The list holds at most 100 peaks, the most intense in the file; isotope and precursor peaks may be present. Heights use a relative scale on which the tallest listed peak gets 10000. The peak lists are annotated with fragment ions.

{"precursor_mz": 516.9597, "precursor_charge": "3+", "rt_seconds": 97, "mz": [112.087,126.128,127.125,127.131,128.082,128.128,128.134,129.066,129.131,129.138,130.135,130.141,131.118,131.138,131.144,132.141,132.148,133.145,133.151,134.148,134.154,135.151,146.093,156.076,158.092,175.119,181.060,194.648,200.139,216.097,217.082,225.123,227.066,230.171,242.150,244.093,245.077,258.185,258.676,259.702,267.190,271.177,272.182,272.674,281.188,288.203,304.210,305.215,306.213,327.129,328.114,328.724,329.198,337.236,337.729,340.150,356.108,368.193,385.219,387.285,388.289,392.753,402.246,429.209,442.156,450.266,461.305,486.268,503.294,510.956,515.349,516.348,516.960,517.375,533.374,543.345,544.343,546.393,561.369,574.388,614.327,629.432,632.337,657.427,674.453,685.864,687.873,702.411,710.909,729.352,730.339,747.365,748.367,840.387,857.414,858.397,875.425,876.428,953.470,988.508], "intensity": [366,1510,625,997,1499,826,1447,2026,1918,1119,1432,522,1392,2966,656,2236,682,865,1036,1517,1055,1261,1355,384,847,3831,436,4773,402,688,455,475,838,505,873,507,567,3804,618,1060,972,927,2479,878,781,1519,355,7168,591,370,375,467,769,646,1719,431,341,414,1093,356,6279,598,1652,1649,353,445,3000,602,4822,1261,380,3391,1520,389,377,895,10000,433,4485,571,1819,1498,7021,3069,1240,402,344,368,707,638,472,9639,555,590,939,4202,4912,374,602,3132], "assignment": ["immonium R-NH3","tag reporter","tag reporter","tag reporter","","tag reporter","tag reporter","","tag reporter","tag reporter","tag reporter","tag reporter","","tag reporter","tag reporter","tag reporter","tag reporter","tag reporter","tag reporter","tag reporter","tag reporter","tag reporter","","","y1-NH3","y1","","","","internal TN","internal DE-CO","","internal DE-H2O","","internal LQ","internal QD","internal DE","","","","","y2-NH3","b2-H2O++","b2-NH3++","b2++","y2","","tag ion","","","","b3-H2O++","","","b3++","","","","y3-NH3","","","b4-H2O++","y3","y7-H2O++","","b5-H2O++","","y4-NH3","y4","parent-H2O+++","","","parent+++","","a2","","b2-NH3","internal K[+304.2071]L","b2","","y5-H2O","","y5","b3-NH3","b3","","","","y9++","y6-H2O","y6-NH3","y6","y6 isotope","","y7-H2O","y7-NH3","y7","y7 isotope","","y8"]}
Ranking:
#1 QK[+304.2071]LQDETNLR: 0.99
Modifications: a TMTpro tag on K2
Chemical formula: C59[13C]7H114N18[15N]2O22
Theoretical neutral mass: 1547.8592 Da
Error: -1.3 ppm
Share of listed intensity explained: 73%
Backbone bonds with an ion: 9 of 9
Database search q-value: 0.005
From protein: Glial fibrillary acidic protein (GFAP, P14136)
Location: 153-162
Protein's organism: Homo sapiens
Precursor neutral mass: 1547.857 Da

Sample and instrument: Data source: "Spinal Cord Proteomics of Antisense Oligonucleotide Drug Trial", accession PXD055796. The sample material stems from Homo sapiens. Sample conditions: run type: fraction series; material: spinal cord tissue; extract: high-pH reversed-phase peptide fraction; fraction: 43. Proteolysis was carried out with trypsin. Acquisition details: instrument Orbitrap Astral, fragmentation HCD.